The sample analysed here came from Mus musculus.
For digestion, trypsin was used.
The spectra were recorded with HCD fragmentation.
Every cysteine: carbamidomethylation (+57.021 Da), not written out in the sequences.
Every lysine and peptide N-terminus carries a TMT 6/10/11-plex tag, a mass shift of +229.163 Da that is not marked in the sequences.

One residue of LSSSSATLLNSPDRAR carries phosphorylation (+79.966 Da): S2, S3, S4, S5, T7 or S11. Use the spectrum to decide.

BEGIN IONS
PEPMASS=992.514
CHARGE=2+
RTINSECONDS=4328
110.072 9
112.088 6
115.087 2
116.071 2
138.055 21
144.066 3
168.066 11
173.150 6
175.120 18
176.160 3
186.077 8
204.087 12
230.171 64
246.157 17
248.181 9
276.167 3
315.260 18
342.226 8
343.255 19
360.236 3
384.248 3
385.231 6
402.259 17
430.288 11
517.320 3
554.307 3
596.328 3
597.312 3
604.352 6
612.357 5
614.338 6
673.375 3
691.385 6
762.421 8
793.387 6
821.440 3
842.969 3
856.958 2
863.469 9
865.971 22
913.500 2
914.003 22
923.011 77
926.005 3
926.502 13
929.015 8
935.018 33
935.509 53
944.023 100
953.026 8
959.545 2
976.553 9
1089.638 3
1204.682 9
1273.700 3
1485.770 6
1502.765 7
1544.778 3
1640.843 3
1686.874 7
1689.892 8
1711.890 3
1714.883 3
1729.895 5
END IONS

Localization to S11 is in line with b7 at 863.469, b8 at 976.553 and b9 at 1089.638; localization to T7 is not. The signal assigned to b6 at 762.421, b7 at 863.469 and b8 at 976.553 is compatible with S11 and not with S5. Ion(s) b6 at 762.421, b7 at 863.469 and b8 at 976.553: match for S11, no match for S4. The modification sits at S11, so the peptide is LSSSSATLLNS[Phospho]PDRAR.

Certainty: secure, 99%
Labelled peaks: imm(R-NH3) at 112.088, y1 at 175.120, whole tag at 230.171, y2 at 246.157, a1 at 315.260, b1 at 343.255, y3-H2O at 384.248, y3-NH3 at 385.231, y3 at 402.259, b2 at 430.288, b3 at 517.320, y5-H2O at 596.328, y5-NH3 at 597.312, b4 at 604.352, y5 at 614.338, b5-H2O at 673.375, b5 at 691.385, b6 at 762.421, b7 at 863.469, b8 at 976.553, b9 at 1089.638